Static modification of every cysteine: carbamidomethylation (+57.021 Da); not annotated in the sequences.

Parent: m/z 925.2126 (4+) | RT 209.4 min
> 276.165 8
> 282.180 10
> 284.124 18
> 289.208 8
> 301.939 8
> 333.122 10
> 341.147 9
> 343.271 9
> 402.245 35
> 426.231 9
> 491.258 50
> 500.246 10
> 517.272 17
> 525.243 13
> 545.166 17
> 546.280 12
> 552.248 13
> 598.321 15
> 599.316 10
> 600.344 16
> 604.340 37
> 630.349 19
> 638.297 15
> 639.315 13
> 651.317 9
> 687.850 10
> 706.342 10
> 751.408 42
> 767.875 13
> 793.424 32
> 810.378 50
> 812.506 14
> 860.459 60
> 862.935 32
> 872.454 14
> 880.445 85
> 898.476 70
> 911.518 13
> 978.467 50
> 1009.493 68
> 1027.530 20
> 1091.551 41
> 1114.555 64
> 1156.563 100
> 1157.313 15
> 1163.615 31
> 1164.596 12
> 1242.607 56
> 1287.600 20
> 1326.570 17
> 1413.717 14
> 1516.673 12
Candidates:
* VGEPGQAGNPALVSAYGTGLEGGTTGIQSEFFINTTR selected as M+1 (confidence 90%)
PTMs: none | Chemical formula: C161H250N44O56 | Calculated mass: 3695.8067 Da | Bond coverage: 12 of 36 | Precursor neutral mass: 3696.821 Da (M+1 peak) | Stretches of unproven order: V1-A7, G8-N9, P10-A11, V13-I27, N34-T35, T36-R37
Peak labels:
> 276.165 8 y2
> 282.180 10 internal PAL
> 284.124 18 internal GEP
> 289.208 8 ?
> 301.939 8 ?
> 333.122 10 ?
> 341.147 9 internal GEPG
> 343.271 9 ?
> 402.245 35 ?
> 426.231 9 ?
> 491.258 50 y4
> 500.246 10 ?
> 517.272 17 ?
> 525.243 13 internal PGQAGN
> 545.166 17 ?
> 546.280 12 ?
> 552.248 13 ?
> 598.321 15 ?
> 599.316 10 ?
> 600.344 16 ?
> 604.340 37 y5
> 630.349 19 ?
> 638.297 15 ?
> 639.315 13 b7
> 651.317 9 ?
> 687.850 10 ?
> 706.342 10 ?
> 751.408 42 y6
> 767.875 13 ?
> 793.424 32 ?
> 810.378 50 b9
> 812.506 14 ?
> 860.459 60 ?
> 862.935 32 ?
> 872.454 14 ?
> 880.445 85 ?
> 898.476 70 y7
> 911.518 13 ?
> 978.467 50 b11
> 1009.493 68 y8-H2O
> 1027.530 20 y8
> 1091.551 41 b12
> 1114.555 64 y9
> 1156.563 100 ?
> 1157.313 15 ?
> 1163.615 31 ?
> 1164.596 12 ?
> 1242.607 56 y10
> 1287.600 20 ?
> 1326.570 17 ?
> 1413.717 14 ?
> 1516.673 12 ?

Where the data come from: Sample origin: Homo sapiens. Cleaved with trypsin. Peptides were fragmented with HCD.